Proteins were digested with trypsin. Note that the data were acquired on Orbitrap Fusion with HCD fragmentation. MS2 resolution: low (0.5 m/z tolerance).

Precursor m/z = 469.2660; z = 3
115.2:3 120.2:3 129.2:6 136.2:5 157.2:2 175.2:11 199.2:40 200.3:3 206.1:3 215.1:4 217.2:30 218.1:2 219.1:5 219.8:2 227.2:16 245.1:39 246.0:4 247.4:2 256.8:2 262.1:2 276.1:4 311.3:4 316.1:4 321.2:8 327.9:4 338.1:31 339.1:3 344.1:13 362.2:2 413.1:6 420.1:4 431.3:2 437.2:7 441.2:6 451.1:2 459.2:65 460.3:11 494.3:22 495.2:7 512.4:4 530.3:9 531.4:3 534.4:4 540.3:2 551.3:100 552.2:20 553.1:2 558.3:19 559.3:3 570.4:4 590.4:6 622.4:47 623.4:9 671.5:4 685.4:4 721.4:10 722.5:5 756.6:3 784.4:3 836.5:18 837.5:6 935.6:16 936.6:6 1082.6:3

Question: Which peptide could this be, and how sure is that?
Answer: LLPFVDVAGGVYR
Assignment confidence: near certain

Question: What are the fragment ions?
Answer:
- y1+ +R, 175.2
- y2+ +Y, 338.1
- y3+ +V, 437.2
- y4+ +G, 494.3
- y5+ +G, 551.3
- y6+ +A, 622.4
- y7+ +V, 721.4
- y8+ +D, 836.5
- y9+ +V, 935.6
- y10+ +F, 1082.6
- y11++ +P, 590.4
- b2+ +LL, 227.2
- b5+ +PFV, 570.4
- b6+ +D, 685.4
- b7+ +V, 784.4
- y1-H2O+, 157.2
- y2-NH3+, 321.2
- a2+, 199.2
- imm. F, 120.2
- imm. Y, 136.2
- y4+ M+1, 495.2
- y5+ M+1, 552.2
- y6+ M+1, 623.4
- y7+ M+1, 722.5
- y9+ M+1, 936.6

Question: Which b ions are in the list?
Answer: b2, b5, b6 and b7.

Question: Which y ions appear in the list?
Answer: y1, y2, y3, y4, y5, y6, y7, y8, y9, y10 and y11.

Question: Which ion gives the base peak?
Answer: Assignment for m/z 551.3: y5+, i.e. the last 5 residues (GGVYR), charge 1+.

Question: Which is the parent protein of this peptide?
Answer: Cyclic nucleotide-binding protein (BK022_21830, A0A1S1P1D7), residues 37 to 49; number of other genes with the same peptide: 1.